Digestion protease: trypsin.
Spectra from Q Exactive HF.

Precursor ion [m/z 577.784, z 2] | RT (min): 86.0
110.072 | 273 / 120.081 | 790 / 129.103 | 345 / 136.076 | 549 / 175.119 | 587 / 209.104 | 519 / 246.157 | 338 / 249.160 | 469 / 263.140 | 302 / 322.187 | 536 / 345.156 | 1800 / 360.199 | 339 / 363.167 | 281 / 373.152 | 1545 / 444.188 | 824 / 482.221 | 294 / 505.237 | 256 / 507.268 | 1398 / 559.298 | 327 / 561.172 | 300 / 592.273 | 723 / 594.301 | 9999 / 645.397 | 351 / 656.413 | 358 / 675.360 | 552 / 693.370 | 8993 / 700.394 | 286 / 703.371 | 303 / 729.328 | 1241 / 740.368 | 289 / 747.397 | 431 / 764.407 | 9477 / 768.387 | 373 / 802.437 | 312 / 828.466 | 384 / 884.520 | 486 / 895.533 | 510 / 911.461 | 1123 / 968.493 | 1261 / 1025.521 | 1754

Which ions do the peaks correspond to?
175.119 -> y1, 360.199 -> y3, 507.268 -> y4, 594.301 -> y5, 693.370 -> y6, 764.407 -> y7, 968.493 -> y9, 1025.521 -> y10, 675.360 -> y6-H2O, 373.152 -> b4-H2O, 444.188 -> b5-H2O, 120.081 -> Imm-F

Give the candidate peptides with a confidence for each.
EGGFAVSFANR
Reliability: 99%

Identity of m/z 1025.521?
That peak, m/z 1025.521, is y10: the last 10 residues (GGFAVSFANR), charge 1+.

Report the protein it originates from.
Immune mapped protein 2 N-terminal domain-containing protein (BN1205_057070, B9PWR9, Toxoplasma gondii), residues 216 to 226.

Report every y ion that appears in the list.
y1, y3, y4, y5, y6, y7, y9 and y10.